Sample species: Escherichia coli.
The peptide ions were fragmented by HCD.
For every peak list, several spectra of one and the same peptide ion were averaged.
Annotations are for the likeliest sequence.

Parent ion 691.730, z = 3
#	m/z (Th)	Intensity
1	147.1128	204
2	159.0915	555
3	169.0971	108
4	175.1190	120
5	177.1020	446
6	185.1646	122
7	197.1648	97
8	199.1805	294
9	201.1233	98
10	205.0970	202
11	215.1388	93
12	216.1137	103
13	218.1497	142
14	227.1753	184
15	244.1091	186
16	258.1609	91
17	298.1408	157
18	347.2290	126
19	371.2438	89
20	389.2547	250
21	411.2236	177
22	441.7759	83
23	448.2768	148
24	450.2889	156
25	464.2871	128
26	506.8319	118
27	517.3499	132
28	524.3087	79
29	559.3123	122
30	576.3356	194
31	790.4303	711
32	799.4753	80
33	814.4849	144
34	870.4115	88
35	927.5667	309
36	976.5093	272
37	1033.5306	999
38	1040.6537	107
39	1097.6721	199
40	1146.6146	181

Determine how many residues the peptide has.
18 residues.

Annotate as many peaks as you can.
y1 (147.1128), W immonium (159.0915), PA internal (169.0971), LL-28 internal (199.1805), SL internal (201.1233), GW-28 internal (216.1137), LL internal (227.1753), GW internal (244.1091), b2-18 (258.1609), PAE internal (298.1408), y3 (347.2290), b3-18 (371.2438), b3 (389.2547), PAEL internal (411.2236), y4 (448.2768), b8^2+ (464.2871), b4 (517.3499), PAELL internal (524.3087), y5-17 (559.3123), y5 (576.3356), y7 (790.4303), b7 (814.4849), b8 (927.5667), y8 (976.5093), y9 (1033.5306), b9 (1040.6537), b10 (1097.6721), y10 (1146.6146)

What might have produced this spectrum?
1) KFIKPAELLGWVDQTSLK [99%]

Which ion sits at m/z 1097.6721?
The m/z 1097.6721 peak is b10, meaning the first 10 residues (KFIKPAELLG), charge 1+.

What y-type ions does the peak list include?
y1, y3, y4, y5, y7, y8, y9 and y10.

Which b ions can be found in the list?
b3, b4, b7, b8, b9 and b10.